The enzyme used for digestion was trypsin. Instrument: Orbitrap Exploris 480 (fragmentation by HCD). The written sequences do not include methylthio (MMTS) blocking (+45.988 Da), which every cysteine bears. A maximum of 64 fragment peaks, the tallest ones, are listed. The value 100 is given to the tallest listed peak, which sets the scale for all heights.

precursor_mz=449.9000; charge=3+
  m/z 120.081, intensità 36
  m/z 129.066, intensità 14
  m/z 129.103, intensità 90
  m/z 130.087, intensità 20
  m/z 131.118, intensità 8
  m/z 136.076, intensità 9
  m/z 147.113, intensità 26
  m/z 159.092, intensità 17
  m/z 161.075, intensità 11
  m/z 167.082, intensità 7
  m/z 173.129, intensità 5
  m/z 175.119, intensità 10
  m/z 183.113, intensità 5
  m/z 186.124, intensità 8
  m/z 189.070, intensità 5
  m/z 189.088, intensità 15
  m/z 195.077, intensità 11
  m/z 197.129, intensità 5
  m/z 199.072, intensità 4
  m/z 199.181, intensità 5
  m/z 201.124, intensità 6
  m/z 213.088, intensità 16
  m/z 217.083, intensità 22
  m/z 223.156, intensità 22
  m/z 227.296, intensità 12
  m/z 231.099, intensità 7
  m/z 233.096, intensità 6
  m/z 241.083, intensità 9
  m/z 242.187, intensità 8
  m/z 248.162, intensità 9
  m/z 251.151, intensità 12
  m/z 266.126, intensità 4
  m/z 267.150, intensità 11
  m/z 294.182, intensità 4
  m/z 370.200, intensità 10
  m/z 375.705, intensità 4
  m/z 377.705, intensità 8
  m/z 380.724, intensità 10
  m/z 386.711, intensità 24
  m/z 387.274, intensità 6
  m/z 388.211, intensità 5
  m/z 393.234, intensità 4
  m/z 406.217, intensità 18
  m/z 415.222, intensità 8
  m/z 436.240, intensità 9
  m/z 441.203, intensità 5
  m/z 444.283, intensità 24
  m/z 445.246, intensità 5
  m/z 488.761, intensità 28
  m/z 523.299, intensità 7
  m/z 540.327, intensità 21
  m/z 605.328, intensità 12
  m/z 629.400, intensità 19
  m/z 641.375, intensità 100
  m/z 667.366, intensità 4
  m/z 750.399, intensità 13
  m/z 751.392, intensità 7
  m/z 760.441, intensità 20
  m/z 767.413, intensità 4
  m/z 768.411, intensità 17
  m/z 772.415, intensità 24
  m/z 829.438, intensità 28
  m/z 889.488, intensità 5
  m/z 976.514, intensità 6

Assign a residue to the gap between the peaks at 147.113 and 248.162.
Observed 101.049, residue mass 101.048, matched to threonine (T).

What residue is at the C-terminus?
Residue: lysine (K).

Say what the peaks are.
y1 +K (147.113) | y2 +T (248.162) | y4 +PV (444.283) | y6 +GK (629.400) | y7 +M (760.441) | y7++ (380.724) | y8 +E (889.488) | y8++ (445.246) | y9 +S (976.514) | y9++ (488.761) | y1-H2O (129.103) | y1-NH3 (130.087) | y8-H2O++ (436.240) | b2-H2O (241.083) | b4-H2O (441.203) | a2 (231.099)

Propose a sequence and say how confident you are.
EELSEMGKPVTK
Match confidence: almost certain

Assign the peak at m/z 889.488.
m/z 889.488, ion y8, the last 8 residues (EMGKPVTK), charge 1+.